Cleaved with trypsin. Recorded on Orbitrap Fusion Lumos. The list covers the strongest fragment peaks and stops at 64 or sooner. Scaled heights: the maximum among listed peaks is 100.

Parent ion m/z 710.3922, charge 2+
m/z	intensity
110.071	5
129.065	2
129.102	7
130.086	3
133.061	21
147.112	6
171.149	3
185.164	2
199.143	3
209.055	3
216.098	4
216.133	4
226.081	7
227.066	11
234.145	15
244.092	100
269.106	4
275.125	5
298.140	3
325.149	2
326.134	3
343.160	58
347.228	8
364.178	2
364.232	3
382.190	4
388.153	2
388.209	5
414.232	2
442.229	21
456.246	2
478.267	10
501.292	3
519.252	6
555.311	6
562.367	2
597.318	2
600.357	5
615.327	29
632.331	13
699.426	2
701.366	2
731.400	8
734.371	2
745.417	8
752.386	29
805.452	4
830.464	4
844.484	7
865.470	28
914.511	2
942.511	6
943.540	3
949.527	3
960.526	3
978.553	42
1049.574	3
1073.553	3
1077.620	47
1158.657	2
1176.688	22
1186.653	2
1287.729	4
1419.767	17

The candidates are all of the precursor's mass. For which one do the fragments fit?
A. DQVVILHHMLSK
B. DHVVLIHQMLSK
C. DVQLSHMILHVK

A fits best. How many b and y ions does each candidate match? 17 for A, 7 for B and 4 for C.

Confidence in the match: 0.99
Explained peaks:
110.071: imm(H)
129.102: y1-H2O
130.086: y1-NH3
147.112: y1
171.149: internal-VV-CO
199.143: internal-VV
216.098: a2
216.133: y2-H2O
226.081: b2-H2O
227.066: b2-NH3
234.145: y2
244.092: b2
269.106: internal-HM
275.125: internal-HH
325.149: b3-H2O
326.134: b3-NH3
343.160: b3
347.228: y3
364.232: internal-ILH
382.190: internal-HML
388.209: internal-LHH
414.232: a4
442.229: b4
478.267: y4
501.292: internal-ILHH
519.252: internal-LHHM
555.311: b5
597.318: y5-H2O
615.327: y5
734.371: y6-H2O
752.386: y6
805.452: b7
865.470: y7
942.511: b8
978.553: y8
1073.553: b9
1077.620: y9
1176.688: y10
1287.729: y11-NH3
1419.767: p